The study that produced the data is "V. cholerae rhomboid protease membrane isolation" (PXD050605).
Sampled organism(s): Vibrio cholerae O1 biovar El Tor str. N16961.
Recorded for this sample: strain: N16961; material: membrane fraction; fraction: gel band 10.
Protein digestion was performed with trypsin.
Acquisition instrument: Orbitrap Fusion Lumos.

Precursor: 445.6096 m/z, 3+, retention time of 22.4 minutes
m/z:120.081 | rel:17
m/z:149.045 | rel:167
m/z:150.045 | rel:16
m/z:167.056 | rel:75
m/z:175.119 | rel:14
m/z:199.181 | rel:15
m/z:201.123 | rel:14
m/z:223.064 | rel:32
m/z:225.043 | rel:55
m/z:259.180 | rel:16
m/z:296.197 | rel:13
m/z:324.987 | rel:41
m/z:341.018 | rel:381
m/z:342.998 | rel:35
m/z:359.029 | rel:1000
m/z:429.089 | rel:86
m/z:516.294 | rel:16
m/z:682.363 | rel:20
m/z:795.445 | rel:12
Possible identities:
- ILVTLLHELQR 45%
- ILVTLIHELQR 45%
What each peak is (best match):
m/z:120.081 | rel:17 | ann:n/a
m/z:149.045 | rel:167 | ann:n/a
m/z:150.045 | rel:16 | ann:n/a
m/z:167.056 | rel:75 | ann:n/a
m/z:175.119 | rel:14 | ann:y1
m/z:199.181 | rel:15 | ann:a2
m/z:201.123 | rel:14 | ann:n/a
m/z:223.064 | rel:32 | ann:n/a
m/z:225.043 | rel:55 | ann:n/a
m/z:259.180 | rel:16 | ann:n/a
m/z:296.197 | rel:13 | ann:n/a
m/z:324.987 | rel:41 | ann:n/a
m/z:341.018 | rel:381 | ann:n/a
m/z:342.998 | rel:35 | ann:n/a
m/z:359.029 | rel:1000 | ann:n/a
m/z:429.089 | rel:86 | ann:n/a
m/z:516.294 | rel:16 | ann:n/a
m/z:682.363 | rel:20 | ann:y5
m/z:795.445 | rel:12 | ann:y6